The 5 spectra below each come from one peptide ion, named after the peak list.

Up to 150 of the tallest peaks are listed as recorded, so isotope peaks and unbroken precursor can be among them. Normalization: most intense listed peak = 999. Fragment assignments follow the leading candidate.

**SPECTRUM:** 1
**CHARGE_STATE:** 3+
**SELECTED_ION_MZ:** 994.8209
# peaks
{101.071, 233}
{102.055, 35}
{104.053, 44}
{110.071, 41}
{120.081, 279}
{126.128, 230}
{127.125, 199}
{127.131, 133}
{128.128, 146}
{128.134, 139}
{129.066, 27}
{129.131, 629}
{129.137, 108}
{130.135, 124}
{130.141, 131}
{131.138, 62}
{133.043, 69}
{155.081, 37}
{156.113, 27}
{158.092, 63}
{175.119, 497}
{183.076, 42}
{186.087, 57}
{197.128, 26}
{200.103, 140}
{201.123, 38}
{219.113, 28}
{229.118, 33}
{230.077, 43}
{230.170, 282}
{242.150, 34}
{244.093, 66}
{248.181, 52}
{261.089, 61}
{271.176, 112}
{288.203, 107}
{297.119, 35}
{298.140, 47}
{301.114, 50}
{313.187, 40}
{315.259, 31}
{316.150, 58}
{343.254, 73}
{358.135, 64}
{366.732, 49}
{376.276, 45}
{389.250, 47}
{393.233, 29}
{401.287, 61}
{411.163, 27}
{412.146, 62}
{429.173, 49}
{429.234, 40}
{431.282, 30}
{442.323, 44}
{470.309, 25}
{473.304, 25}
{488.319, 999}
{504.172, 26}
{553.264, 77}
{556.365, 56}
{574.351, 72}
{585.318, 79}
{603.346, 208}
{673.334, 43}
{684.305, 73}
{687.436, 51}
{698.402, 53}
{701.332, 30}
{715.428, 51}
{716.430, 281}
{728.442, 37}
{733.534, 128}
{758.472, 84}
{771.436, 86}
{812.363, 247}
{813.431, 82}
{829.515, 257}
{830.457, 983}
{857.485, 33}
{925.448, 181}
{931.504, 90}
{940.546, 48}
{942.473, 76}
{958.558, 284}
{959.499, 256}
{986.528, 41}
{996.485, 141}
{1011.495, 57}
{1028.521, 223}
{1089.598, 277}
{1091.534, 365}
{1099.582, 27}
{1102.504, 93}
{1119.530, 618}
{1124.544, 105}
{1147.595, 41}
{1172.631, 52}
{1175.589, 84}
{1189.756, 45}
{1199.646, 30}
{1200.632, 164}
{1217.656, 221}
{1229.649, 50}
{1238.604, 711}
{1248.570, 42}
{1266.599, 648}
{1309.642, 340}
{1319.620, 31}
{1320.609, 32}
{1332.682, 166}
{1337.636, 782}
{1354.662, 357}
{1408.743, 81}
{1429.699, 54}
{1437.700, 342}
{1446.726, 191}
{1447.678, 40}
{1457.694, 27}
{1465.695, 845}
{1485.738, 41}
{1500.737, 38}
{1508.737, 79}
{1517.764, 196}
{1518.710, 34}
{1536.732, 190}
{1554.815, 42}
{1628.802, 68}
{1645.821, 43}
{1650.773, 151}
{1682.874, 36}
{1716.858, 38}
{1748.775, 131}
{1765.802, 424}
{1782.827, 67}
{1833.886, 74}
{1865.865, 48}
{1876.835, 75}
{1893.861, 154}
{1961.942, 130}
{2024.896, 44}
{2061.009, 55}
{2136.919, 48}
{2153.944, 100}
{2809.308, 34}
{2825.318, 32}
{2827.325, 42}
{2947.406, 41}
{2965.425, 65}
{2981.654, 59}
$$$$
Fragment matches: 175.12 = y1 | 288.20 = y2 | 401.29 = y3 | 488.32 = y4 | 603.35 = y5 | 716.43 = y6 | 829.52 = y7 | 958.56 = y8 | 1089.60 = y9 | 1217.66 = y10 | 1332.68 = y11 | 1446.73 = y12 | 1517.76 = y13 | 1645.82 = y14 | 1716.86 = y15 | 473.30 = b2 | 715.43 = b4 | 830.46 = b5 | 959.50 = b6 | 1119.53 = b7 | 1266.60 = b8 | 1337.64 = b9 | 1465.70 = b10 | 1536.73 = b11 | 1650.77 = b12 | 1765.80 = b13 | 1893.86 = b14 | 2024.90 = b15 | 2153.94 = b16 | 158.09 = y1-NH3 | 271.18 = y2-NH3 | 470.31 = y4-H2O | 940.55 = y8-H2O | 1199.65 = y10-H2O | 1200.63 = y10-NH3 | 1429.70 = y12-NH3 | 1500.74 = y13-NH3 | 1628.80 = y14-NH3 | 585.32 = b3-NH3 | 698.40 = b4-NH3 | 813.43 = b5-NH3 | 942.47 = b6-NH3 | 1102.50 = b7-NH3 | 1319.62 = b9-H2O | 1320.61 = b9-NH3 | 1447.68 = b10-H2O | 1518.71 = b11-H2O | 1748.78 = b13-NH3 | 1876.84 = b14-NH3 | 2136.92 = b16-NH3 | 574.35 = a3 | 687.44 = a4 | 931.50 = a6 | 1091.53 = a7 | 1238.60 = a8 | 1309.64 = a9 | 1437.70 = a10 | 1508.74 = a11 | 1865.87 = a14 | 186.09 = int. AN | 200.10 = int. AQ | 201.12 = int. SL | 219.11 = int. FA | 229.12 = int. LD | 230.08 = int. ND | 244.09 = int. DQ | 261.09 = int. ME | 298.14 = int. LDS-H2O | 301.11 = int. AND | 316.15 = int. LDS | 358.14 = int. NDQ | 429.17 = int. QAND | 429.23 = int. ILDS | 504.17 = int. DQME | 101.07 = immonium Q | 102.06 = immonium E | 104.05 = immonium M | 120.08 = immonium F | 133.04 = immonium C(cam) | 230.17 = tag ion | 126.13 = reporter ion | 127.13 = reporter ion | 127.13 = reporter ion | 128.13 = reporter ion | 128.13 = reporter ion | 129.13 = reporter ion | 129.14 = reporter ion | 130.14 = reporter ion | 130.14 = reporter ion | 131.14 = reporter ion
Putative peptide: [+229.1629]-SRELDEC[+57.0215]FAQANDQMEILDSLIR
Assignment confidence: 99%

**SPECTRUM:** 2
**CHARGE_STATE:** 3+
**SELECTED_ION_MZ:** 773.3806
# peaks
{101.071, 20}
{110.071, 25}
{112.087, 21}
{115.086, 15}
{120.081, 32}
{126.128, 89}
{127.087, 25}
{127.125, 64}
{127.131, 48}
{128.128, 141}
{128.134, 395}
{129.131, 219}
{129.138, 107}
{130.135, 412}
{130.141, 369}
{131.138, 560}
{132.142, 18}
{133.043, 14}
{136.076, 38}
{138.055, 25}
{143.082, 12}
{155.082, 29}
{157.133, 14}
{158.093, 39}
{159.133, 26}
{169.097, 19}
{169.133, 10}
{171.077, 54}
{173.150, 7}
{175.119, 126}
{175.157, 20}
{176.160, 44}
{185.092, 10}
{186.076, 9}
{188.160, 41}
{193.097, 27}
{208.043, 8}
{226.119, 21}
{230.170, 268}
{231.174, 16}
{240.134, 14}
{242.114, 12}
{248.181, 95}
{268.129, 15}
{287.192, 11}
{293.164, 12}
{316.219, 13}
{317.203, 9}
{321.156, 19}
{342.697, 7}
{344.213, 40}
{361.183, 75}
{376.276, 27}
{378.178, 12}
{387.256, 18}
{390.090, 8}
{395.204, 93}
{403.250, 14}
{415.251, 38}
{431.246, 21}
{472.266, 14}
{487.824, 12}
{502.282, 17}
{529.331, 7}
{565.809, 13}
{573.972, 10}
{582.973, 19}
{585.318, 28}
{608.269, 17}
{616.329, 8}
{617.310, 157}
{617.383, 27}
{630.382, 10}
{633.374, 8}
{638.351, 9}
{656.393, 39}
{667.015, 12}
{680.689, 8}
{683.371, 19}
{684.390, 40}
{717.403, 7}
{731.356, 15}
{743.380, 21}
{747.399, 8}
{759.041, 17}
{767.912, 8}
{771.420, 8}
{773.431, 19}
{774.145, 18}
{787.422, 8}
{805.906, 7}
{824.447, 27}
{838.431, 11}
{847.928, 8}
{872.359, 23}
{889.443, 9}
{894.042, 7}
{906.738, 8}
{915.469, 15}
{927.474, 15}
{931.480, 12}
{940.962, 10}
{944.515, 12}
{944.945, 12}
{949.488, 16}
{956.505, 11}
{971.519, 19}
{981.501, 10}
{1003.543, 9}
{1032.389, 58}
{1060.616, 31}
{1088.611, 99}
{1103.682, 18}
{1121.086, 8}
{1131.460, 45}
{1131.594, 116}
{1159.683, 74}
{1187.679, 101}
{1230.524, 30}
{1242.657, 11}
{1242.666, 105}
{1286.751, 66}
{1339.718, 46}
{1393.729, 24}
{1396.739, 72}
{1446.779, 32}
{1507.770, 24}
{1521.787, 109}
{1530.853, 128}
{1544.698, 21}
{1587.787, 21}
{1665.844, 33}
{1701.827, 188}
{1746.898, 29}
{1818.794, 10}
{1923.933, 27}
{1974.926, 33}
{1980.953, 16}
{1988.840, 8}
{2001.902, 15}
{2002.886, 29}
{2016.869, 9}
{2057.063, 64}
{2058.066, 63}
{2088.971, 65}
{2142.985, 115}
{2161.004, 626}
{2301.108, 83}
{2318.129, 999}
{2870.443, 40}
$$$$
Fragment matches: 175.12 = y1 | 395.20 = y3 | 872.36 = y7 | 1032.39 = y8 | 1131.46 = y9 | 1230.52 = y10 | 1587.79 = y11 | 1701.83 = y12 | 1974.93 = y15 | 344.21 = b1 | 431.25 = b2 | 502.28 = b3 | 617.31 = b4 | 731.36 = b5 | 1088.61 = b6 | 1187.68 = b7 | 1286.75 = b8 | 1446.78 = b9 | 1923.93 = b13 | 1980.95 = b14 | 158.09 = y1-NH3 | 321.16 = y2-NH3 | 378.18 = y3-NH3 | 608.27 = y5-NH3 | 889.44 = b12-NH3++ | 316.22 = a1 | 403.25 = a2 | 1060.62 = a6 | 1159.68 = a7 | 2318.13 = p | 112.09 = immonium R-NH3 | 133.04 = immonium C(cam) | 136.08 = immonium Y | 230.17 = tag ion | 126.13 = reporter ion | 127.13 = reporter ion | 127.13 = reporter ion | 128.13 = reporter ion | 128.13 = reporter ion | 129.13 = reporter ion | 129.14 = reporter ion | 130.14 = reporter ion | 130.14 = reporter ion | 131.14 = reporter ion | 132.14 = reporter ion isotope | 231.17 = tag ion isotope
Putative peptide: [+229.1629]-NSADNK[+229.1629]VVC[+57.0215]SC[+57.0215]TEGYR
Assignment confidence: 99%

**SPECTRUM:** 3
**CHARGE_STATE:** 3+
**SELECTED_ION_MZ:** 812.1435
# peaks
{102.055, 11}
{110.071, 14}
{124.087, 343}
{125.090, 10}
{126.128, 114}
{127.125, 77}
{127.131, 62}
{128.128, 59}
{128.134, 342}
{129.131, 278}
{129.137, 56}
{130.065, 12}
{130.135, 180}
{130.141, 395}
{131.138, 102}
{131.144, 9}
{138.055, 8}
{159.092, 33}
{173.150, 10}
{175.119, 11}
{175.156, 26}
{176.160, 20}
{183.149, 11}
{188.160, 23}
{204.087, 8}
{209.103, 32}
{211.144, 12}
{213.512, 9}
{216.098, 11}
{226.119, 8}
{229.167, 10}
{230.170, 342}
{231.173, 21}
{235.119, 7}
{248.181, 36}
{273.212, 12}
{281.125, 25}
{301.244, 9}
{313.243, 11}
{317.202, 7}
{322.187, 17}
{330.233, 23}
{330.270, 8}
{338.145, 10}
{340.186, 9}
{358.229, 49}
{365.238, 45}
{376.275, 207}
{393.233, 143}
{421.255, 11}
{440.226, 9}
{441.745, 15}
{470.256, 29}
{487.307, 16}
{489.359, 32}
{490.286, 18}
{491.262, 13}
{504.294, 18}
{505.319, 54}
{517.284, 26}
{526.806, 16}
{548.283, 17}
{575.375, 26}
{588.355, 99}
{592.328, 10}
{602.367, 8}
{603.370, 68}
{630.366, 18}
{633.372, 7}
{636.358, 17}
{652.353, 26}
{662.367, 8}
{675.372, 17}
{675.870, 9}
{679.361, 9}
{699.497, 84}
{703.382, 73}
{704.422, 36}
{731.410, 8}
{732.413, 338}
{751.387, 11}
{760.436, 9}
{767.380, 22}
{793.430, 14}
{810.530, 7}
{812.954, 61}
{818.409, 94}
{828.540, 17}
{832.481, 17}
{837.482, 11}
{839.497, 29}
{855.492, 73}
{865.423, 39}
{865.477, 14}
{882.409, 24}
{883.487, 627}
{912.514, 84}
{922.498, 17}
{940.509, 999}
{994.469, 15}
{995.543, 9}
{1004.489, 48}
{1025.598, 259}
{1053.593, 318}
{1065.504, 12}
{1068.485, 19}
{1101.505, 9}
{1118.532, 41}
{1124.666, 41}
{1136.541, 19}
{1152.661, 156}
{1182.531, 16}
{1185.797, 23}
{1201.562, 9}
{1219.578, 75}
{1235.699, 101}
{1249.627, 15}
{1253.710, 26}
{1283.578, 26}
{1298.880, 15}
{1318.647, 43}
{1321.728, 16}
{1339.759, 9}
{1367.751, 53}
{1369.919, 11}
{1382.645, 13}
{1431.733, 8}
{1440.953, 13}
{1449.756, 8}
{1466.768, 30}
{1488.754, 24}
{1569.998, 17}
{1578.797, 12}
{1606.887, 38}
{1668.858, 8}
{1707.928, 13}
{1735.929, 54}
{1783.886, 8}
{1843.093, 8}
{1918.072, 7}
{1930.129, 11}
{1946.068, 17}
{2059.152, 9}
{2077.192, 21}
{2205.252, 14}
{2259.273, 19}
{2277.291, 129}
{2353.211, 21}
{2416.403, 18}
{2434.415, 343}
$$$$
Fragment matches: 376.28 = y1 | 489.36 = y2 | 699.50 = y4 | 828.54 = y5 | 1185.80 = y6 | 1298.88 = y7 | 1369.92 = y8 | 1440.95 = y9 | 1570.00 = y10 | 1843.09 = y13 | 1930.13 = y14 | 2077.19 = y15 | 358.23 = b1 | 592.33 = b3 | 679.36 = b4 | 865.42 = b6 | 994.47 = b7 | 1065.50 = b8 | 1136.54 = b9 | 1249.63 = b10 | 1606.89 = b11 | 1735.93 = b12 | 1946.07 = b14 | 2059.15 = b15 | 810.53 = y5-H2O | 1118.53 = b9-H2O | 330.23 = a1 | 1707.93 = a12 | 1918.07 = a14 | 2434.42 = p | 102.06 = immonium E | 230.17 = tag ion | 126.13 = reporter ion | 127.13 = reporter ion | 127.13 = reporter ion | 128.13 = reporter ion | 128.13 = reporter ion | 129.13 = reporter ion | 129.14 = reporter ion | 130.14 = reporter ion | 130.14 = reporter ion | 131.14 = reporter ion | 131.14 = reporter ion | 231.17 = tag ion isotope
Putative peptide: [+229.1629]-QFSSADEAALK[+229.1629]EPIIK[+229.1629]
Assignment confidence: 90%

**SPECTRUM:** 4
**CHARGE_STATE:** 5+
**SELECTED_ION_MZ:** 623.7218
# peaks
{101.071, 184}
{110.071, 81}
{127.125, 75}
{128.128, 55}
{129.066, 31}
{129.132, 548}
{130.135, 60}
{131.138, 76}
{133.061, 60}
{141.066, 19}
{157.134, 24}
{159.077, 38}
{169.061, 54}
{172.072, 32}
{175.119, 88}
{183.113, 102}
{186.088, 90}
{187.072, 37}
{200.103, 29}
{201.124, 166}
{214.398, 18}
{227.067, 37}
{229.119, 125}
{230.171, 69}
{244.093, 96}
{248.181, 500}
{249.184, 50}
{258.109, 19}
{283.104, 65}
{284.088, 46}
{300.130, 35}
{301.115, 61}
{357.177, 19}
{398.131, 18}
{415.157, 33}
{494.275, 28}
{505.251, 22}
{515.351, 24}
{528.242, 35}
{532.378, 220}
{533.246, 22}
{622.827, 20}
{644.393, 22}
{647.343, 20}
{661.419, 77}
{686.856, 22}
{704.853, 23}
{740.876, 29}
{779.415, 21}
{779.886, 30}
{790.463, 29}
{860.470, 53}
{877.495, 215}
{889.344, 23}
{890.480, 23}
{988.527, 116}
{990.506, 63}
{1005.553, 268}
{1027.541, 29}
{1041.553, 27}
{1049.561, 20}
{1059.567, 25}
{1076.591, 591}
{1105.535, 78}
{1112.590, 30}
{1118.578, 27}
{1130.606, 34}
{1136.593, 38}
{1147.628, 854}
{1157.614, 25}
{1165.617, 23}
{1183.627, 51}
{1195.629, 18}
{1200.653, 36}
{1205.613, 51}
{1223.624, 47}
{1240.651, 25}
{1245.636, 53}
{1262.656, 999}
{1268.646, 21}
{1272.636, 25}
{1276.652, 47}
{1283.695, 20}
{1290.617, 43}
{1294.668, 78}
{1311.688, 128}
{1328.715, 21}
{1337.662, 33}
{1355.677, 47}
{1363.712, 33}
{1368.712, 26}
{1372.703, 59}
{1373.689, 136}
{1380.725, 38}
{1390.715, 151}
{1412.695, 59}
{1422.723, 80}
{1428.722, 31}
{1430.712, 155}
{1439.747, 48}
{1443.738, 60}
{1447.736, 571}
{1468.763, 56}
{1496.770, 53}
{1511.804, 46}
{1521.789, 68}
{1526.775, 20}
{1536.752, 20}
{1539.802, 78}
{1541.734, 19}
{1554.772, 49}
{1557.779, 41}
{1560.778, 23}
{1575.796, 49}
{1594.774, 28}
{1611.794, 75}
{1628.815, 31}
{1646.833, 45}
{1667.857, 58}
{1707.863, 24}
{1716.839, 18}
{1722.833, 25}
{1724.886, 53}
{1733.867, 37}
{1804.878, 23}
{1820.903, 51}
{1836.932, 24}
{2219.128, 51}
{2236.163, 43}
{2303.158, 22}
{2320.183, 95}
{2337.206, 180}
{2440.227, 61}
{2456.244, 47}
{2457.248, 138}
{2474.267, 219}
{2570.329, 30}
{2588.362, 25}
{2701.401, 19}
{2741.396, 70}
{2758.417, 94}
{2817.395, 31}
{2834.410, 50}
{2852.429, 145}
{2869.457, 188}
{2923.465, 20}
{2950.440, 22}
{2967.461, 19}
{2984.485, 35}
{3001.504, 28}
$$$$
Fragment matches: 175.12 = y1 | 532.38 = y2 | 661.42 = y3 | 790.46 = y4 | 877.50 = y5 | 1005.55 = y6 | 1076.59 = y7 | 1147.63 = y8 | 1262.66 = y9 | 1390.72 = y10 | 1447.74 = y11 | 1575.80 = y12 | 1646.83 = y13 | 1733.87 = y14 | 1820.90 = y15 | 1195.63 = b9 | 1468.76 = b12 | 1539.80 = b13 | 1667.86 = b14 | 1724.89 = b15 | 515.35 = y2-NH3 | 644.39 = y3-NH3 | 860.47 = y5-NH3 | 988.53 = y6-NH3 | 494.28 = y6-H2O++ | 1059.57 = y7-NH3 | 1130.61 = y8-NH3 | 1245.64 = y9-NH3 | 1372.70 = y10-H2O | 1373.69 = y10-NH3 | 686.86 = y10-H2O++ | 1430.71 = y11-NH3 | 1557.78 = y12-H2O | 779.89 = y12-NH3++ | 1628.82 = y13-H2O | 1716.84 = y14-NH3 | 1363.71 = b11-H2O | 1521.79 = b13-H2O | 1707.86 = b15-NH3 | 2923.47 = b24-NH3 | 1511.80 = a13 | 141.07 = int. SA-H2O | 159.08 = int. SA | 172.07 = int. GN | 186.09 = int. QG | 187.07 = int. DA | 200.10 = int. AQ | 244.09 = int. DQ | 258.11 = int. DAA | 300.13 = int. QGN | 301.12 = int. DQG | 415.16 = int. DQGN | 101.07 = immonium Q | 110.07 = immonium H | 230.17 = tag ion | 127.13 = reporter ion | 128.13 = reporter ion | 129.13 = reporter ion | 130.14 = reporter ion | 131.14 = reporter ion
Putative peptide: [+229.1629]-LDQGNLHTSVSSAQGQDAAQSEEK[+229.1629]R
Assignment confidence: 99%

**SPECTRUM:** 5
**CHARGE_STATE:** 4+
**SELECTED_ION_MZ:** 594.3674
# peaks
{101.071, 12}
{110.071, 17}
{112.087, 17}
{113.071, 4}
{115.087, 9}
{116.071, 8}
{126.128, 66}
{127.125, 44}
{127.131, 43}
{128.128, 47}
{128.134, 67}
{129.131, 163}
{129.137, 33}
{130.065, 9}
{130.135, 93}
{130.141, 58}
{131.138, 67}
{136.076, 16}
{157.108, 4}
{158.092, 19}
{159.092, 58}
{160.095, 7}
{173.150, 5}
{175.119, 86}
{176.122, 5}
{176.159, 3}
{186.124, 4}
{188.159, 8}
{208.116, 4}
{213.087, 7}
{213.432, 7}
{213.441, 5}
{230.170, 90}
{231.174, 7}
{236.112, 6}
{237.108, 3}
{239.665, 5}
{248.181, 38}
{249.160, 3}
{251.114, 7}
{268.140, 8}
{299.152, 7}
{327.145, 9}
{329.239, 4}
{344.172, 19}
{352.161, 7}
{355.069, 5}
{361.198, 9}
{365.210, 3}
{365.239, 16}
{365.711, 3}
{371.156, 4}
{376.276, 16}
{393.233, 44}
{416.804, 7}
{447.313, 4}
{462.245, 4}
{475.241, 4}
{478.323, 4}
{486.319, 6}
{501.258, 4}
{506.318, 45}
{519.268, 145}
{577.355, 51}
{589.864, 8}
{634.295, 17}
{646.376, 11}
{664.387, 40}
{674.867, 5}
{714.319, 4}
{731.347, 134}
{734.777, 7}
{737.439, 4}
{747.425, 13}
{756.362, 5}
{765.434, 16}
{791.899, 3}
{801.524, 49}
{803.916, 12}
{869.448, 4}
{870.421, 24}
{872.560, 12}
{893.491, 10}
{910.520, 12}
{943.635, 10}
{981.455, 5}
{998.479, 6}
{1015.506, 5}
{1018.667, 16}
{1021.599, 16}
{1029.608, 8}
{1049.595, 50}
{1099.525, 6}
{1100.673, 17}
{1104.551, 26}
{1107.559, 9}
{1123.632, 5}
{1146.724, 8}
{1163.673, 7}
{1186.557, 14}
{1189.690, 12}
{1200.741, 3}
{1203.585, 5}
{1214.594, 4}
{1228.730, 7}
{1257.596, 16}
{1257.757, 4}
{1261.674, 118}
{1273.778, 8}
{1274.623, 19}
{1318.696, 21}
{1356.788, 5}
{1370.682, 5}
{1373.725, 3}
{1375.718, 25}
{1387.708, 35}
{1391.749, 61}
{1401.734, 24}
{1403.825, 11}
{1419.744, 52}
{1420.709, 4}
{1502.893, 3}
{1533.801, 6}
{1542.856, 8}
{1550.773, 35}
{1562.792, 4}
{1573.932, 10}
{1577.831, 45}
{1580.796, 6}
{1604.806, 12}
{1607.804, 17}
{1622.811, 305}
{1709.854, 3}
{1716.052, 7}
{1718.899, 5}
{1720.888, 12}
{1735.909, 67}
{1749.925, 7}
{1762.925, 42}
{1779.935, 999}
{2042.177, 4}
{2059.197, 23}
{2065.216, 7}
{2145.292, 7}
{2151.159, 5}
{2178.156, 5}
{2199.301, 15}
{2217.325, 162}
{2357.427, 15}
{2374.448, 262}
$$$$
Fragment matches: 376.28 = y1 | 416.80 = y3++ | 1018.67 = y5 | 1146.72 = y6 | 1403.83 = y8 | 1502.89 = y9 | 1573.93 = y10 | 329.24 = b1 | 801.52 = b3 | 872.56 = b4 | 486.32 = b5++ | 1100.67 = b6 | 1228.73 = b7 | 1356.79 = b8 | 1542.86 = b10 | 943.64 = y4-H2O | 1257.76 = y7-NH3 | 1200.74 = a7 | 589.86 = p-H2O++++ | 2374.45 = p | 101.07 = immonium Q | 230.17 = tag ion | 126.13 = reporter ion | 127.13 = reporter ion | 127.13 = reporter ion | 128.13 = reporter ion | 128.13 = reporter ion | 129.13 = reporter ion | 129.14 = reporter ion | 130.14 = reporter ion | 130.14 = reporter ion | 131.14 = reporter ion | 231.17 = tag ion isotope
Putative peptide: [+229.1629]-VK[+229.1629]DAVEQQGEVK[+229.1629]K[+229.1629]
Assignment confidence: 90%

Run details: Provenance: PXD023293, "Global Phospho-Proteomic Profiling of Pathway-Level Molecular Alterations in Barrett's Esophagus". Organism: Homo sapiens. The enzyme used for digestion was trypsin. The instrument was Q Exactive HF-X. These are deconvoluted peaks, so an ion of higher charge, the precursor included, can appear at its 1+ m/z.